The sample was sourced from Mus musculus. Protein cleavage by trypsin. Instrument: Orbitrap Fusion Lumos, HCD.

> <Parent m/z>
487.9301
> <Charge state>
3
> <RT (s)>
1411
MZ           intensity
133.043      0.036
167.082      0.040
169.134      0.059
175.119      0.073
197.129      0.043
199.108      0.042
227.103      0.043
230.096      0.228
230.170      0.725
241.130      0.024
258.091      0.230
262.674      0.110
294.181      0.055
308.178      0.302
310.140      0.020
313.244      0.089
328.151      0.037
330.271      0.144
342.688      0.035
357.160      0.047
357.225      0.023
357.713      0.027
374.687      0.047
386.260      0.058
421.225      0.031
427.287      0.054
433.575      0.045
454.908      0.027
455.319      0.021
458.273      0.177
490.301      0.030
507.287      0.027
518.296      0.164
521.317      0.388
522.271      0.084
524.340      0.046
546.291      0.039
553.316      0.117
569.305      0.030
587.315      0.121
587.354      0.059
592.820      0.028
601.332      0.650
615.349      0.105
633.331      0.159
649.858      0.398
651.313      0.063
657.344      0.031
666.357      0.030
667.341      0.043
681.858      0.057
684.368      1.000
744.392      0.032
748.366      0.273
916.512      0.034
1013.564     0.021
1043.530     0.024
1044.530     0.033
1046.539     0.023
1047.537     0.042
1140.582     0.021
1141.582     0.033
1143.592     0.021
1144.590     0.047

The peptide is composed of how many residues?
It has 10 residues.

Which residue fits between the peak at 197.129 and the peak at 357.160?
The match is cysteine (C) with carbamidomethylation: gap 160.031, residue mass 160.031.

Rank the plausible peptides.
VPC[Carbamidomethyl]K[TMT6plex]PETVM[Oxidation]R
Match probability: 99%
Other candidates: none in contention

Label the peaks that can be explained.
immonium C(cam) (133.043), a2 (169.134), y1 (175.119), b2 (197.129), tag ion (230.170), y6-CH4SO 2+ (342.688), b3 (357.160), y3-CH4SO (357.225), b4 2+ (357.713), y6 2+ (374.687), y3 (421.225), y9 3+ (454.908), y4-CH4SO (458.273), y7-CH4SO 2+ (521.317), y4 (522.271), y7 2+ (553.316), y5-CH4SO (587.315), y8-CH4SO 2+ (601.332), y8 2+ (633.331), y9-CH4SO 2+ (649.858), y5 (651.313), y9 2+ (681.858), y6-CH4SO (684.368), y6 (748.366)